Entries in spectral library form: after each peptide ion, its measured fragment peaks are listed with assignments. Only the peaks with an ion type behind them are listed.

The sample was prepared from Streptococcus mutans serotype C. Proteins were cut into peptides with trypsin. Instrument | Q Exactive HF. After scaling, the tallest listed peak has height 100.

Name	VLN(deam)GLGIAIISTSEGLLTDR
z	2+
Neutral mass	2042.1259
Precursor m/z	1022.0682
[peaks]
175.119 : 18 y1, 185.164 : 9 a2, 286.138 : 5 internal LN(deam)G
385.208 : 8 b4, 555.315 : 9 b6, 739.439 : 6 b8
991.505 : 18 y9, 1078.534 : 75 y10, 1191.622 : 68 y11
1304.702 : 53 y12, 1375.744 : 100 y13, 1545.834 : 37 y15
//
Conf.: high, 90%